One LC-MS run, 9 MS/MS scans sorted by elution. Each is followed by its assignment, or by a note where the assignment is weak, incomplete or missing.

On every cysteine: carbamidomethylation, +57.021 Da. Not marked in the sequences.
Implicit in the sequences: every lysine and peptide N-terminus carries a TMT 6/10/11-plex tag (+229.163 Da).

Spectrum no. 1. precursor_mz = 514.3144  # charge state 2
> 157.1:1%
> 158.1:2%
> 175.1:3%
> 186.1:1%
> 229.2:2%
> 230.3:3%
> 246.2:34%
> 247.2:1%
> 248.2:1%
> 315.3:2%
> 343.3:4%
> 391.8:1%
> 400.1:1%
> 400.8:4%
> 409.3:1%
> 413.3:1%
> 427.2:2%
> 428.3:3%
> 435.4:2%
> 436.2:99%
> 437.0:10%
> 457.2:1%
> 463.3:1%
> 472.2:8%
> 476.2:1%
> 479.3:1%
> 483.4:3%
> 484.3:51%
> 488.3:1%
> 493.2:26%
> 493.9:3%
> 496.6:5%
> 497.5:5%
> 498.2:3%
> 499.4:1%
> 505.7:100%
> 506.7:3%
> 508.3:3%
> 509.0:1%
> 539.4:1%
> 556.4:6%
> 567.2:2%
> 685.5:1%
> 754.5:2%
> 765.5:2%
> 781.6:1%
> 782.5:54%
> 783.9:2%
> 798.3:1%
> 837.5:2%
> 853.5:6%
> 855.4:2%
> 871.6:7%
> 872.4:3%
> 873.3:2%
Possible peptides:
1. LGRPEAR | 0.55
Observed mass: 1026.614 Da
Peak identities: 175.1 = y1; 246.2 = y2; 343.3 = b1; 472.2 = y4; 505.7 = p-H2O++; 556.4 = b3; 765.5 = b5-NH3; 782.5 = b5; 853.5 = b6

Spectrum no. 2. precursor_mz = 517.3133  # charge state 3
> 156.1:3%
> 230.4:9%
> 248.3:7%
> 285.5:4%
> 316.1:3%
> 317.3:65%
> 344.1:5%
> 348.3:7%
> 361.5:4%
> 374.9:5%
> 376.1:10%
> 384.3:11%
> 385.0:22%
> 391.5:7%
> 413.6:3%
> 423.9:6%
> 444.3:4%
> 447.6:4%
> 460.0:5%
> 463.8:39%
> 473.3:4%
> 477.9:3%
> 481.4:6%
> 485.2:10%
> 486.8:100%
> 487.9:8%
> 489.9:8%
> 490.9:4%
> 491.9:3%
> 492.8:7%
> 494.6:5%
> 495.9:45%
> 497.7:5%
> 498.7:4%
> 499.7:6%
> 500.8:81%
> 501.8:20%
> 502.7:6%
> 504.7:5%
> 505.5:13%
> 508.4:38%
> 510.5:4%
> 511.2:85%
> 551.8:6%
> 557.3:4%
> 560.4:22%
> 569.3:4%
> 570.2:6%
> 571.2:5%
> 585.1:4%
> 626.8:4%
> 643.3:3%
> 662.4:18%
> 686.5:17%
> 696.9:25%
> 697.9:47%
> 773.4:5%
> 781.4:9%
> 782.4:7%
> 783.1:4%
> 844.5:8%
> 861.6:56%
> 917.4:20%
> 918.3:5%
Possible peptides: no peptide assigned
Observed mass: 1548.918 Da

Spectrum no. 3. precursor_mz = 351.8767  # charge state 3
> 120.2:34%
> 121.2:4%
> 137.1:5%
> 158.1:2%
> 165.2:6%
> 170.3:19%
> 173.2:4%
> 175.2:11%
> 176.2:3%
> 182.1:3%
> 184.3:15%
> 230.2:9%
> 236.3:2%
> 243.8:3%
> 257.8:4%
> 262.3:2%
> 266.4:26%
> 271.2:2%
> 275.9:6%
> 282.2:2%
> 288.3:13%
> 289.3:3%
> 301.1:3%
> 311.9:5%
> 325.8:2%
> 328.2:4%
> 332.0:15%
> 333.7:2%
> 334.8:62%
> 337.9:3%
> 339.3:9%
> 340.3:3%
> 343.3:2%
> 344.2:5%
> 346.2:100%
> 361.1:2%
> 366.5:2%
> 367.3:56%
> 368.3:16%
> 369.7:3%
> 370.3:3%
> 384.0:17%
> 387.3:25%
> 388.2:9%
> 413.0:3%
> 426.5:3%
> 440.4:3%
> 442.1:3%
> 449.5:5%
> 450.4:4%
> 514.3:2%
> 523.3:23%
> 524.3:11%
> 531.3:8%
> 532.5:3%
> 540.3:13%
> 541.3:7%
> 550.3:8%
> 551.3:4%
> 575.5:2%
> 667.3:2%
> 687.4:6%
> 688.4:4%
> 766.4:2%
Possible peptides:
1. VGHWLGR | 0.25
Observed mass: 1052.608 Da
Peak identities: 158.1 = y1-NH3; 175.2 = y1; 266.4 = y4++; 334.8 = y5++; 346.2 = p-H2O+++; 440.4 = b6++; 523.3 = b3; 524.3 = b3 M+1; 531.3 = y4; 532.5 = y4 M+1

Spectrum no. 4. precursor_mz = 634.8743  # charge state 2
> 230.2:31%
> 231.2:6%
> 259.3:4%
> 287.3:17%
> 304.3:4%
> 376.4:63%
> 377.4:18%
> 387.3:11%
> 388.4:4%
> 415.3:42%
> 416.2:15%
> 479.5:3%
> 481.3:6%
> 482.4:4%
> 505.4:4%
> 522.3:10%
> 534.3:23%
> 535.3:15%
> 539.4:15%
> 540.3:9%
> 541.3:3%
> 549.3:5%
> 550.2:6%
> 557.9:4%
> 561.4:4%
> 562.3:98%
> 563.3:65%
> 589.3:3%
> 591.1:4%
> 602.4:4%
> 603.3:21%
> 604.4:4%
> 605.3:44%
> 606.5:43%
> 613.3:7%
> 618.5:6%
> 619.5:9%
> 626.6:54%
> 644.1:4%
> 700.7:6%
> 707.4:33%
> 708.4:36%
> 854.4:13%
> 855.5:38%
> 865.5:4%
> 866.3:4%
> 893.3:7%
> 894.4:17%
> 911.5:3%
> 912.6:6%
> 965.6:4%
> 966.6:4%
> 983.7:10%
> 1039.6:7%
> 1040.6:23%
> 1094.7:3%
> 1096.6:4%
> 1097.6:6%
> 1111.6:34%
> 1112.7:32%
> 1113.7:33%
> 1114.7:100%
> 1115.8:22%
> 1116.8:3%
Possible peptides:
1. GQFAPYK | 0.45
Observed mass: 1267.734 Da
Peak identities: 259.3 = a1; 287.3 = b1; 376.4 = y1; 377.4 = y1 M+1; 387.3 = a2; 415.3 = b2; 416.2 = b2 M+1; 522.3 = y2-NH3; 534.3 = a3; 539.4 = y2; 562.3 = b3; 707.4 = y4; 854.4 = y5; 865.5 = a6; 965.6 = y6-NH3

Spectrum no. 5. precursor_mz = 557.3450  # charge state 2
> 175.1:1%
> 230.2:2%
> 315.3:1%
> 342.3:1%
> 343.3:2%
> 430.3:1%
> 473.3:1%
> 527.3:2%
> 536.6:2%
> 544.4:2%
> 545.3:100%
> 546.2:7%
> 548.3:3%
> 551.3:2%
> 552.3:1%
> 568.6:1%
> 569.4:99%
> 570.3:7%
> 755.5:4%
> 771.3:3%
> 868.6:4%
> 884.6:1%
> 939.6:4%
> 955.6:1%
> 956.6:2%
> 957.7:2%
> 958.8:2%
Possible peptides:
1. ISELVPAR | 0.70
2. RSAPAARR | 0.10
More than one peptide fits the precursor and some of the fragments.
Observed mass: 1112.675 Da
Peak identities (first sequence): 175.1 = y1; 548.3 = p-H2O++; 868.6 = b6; 939.6 = b7

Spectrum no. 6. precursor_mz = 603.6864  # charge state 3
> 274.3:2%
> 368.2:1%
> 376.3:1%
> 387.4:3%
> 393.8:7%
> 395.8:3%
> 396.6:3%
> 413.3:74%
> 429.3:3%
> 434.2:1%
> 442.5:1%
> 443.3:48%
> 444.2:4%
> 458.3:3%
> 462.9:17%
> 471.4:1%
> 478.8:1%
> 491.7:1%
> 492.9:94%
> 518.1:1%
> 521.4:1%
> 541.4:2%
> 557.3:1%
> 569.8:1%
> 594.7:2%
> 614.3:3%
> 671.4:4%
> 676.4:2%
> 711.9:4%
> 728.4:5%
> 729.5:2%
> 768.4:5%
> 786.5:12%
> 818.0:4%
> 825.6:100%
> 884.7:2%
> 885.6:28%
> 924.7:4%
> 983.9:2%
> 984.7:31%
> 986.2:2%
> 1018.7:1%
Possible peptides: no reliable match
Observed mass: 1808.037 Da

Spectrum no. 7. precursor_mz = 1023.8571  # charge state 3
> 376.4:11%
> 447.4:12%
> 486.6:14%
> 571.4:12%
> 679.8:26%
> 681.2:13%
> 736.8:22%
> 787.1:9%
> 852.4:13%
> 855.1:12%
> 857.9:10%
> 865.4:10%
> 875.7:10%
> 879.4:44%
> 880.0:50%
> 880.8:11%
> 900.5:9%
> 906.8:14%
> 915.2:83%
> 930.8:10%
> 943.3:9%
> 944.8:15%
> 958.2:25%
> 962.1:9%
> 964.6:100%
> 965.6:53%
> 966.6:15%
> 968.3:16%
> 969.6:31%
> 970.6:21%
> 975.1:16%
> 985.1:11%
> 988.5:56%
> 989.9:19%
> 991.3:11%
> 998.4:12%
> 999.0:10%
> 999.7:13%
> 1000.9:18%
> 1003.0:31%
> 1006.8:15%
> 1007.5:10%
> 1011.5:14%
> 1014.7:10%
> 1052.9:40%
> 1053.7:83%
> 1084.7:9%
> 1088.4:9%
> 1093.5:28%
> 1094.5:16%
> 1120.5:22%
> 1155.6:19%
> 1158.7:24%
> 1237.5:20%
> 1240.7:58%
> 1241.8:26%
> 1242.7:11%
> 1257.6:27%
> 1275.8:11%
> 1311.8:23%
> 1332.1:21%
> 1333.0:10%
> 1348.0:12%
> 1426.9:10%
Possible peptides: unknown
Observed mass: 3068.549 Da

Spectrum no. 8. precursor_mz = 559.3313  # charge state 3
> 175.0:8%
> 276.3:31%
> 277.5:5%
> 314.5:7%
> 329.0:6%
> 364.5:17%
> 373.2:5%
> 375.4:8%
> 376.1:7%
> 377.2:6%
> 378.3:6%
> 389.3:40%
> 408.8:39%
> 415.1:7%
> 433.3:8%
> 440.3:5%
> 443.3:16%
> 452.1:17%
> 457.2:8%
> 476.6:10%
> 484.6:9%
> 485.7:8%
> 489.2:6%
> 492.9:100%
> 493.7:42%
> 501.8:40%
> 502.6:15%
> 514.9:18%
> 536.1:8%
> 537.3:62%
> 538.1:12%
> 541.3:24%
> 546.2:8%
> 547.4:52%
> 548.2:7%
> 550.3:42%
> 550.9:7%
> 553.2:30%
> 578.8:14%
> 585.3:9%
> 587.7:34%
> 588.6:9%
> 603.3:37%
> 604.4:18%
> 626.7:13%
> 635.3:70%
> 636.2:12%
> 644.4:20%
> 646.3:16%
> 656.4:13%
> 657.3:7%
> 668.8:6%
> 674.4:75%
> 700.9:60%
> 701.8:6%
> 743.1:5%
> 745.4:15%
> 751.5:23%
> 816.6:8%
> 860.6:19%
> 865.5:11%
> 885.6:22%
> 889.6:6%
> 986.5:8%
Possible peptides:
1. LSESVASVATLLTR | 0.99
Source protein: Rab family GTPase (PAPYR_277, A0ABQ8UVA4)
Observed mass: 1674.972 Da
Peak identities: 175.0 = y1; 276.3 = y2; 389.3 = y3; 443.3 = b7-H2O++; 452.1 = b7++; 492.9 = b8-H2O++; 501.8 = b8++; 537.3 = b9++; 541.3 = b3-H2O; 578.8 = b10-H2O++; 585.3 = y5-H2O; 587.7 = b10++; 603.3 = y5; 604.4 = y5 M+1; 635.3 = b11-H2O++; 644.4 = b11++; 646.3 = b4; 656.4 = y6-H2O; 674.4 = y6; 700.9 = b12++; 745.4 = b5; 751.5 = b13++; 816.6 = b6; 860.6 = y8; 885.6 = b7-H2O

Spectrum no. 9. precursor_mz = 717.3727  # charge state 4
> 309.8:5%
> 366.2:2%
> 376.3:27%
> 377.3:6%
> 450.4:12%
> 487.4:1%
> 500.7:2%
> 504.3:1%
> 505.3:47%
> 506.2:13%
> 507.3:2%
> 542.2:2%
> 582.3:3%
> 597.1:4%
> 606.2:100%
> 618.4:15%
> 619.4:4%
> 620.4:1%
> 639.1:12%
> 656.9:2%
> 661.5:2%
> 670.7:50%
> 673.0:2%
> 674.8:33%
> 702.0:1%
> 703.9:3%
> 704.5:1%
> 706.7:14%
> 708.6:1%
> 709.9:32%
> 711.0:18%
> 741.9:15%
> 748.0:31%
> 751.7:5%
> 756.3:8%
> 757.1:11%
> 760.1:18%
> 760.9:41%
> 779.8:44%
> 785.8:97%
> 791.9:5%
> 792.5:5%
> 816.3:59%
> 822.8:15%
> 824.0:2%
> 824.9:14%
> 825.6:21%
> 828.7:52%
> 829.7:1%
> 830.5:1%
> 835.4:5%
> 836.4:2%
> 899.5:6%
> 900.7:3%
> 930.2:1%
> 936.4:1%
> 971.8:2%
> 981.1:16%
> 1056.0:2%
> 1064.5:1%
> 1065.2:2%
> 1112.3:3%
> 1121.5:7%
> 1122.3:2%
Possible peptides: unknown
Observed mass: 2865.462 Da

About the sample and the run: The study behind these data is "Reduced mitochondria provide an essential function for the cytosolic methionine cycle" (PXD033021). The sample originates from Paratrimastix pyriformis. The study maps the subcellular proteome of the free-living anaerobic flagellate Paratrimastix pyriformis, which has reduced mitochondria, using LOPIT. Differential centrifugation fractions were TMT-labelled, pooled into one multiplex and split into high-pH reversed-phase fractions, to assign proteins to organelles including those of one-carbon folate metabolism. Recorded for this sample: material: cells; tmt channels: differential centrifugation subcellular fractions (LOPIT). Cleavage enzyme: trypsin. MS2 spectra: CID, acquired on Orbitrap Fusion. Fragment m/z values are accurate only to about 0.5.